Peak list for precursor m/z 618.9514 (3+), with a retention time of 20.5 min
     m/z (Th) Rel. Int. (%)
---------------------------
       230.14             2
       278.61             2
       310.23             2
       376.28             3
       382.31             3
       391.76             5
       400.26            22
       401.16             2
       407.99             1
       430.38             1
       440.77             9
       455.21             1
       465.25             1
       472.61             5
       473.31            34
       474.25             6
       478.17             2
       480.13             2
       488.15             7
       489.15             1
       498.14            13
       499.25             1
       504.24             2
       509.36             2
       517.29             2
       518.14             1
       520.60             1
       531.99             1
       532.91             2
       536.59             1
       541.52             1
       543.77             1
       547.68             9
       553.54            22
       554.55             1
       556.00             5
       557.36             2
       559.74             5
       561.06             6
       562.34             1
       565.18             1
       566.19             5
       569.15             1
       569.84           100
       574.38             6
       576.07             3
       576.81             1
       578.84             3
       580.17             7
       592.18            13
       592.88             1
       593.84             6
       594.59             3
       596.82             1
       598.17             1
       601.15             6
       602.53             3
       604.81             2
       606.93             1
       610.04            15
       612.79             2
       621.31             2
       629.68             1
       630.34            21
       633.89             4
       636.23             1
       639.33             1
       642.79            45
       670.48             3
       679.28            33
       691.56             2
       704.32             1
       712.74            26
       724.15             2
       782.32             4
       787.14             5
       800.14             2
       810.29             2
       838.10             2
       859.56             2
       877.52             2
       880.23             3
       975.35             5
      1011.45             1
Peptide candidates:
1) (tmt)-ST(ph)PENHPET(ph)PK(tmt) - medium
2) (tmt)-S(ph)TPENHPET(ph)PK(tmt) - very low
Organism: Homo sapiens | Measured neutral mass: 1853.832 Da
Annotation for the first candidate: b9-H3PO4++ 642.79, y2 473.31, y9++ 679.28, b2-H3PO4 400.26, y9-H3PO4++ 630.34, b8-H2O++ 592.18, b2 498.14, y5++ 440.77, b8++ 601.15, y2 isotope 474.25, b6 975.35, y7++ 566.19, y5-H3PO4++ 391.76, y5-H3PO4 782.32, y1 376.28, b4 724.15, y6++ 509.36, b2-H3PO4 isotope 401.16, y3-H3PO4++ 278.61, b2 isotope 499.25

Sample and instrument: Sample organism: Homo sapiens. Conditions of this sample: strain: HEK293T; material: cells; extract: phosphopeptide enrichment (Fe-NTA); fraction: 1. The proteins were cleaved with trypsin. MS/MS on Orbitrap Fusion Lumos, fragmentation by CID. Fragment masses are of low resolution, good to about 0.5 m/z.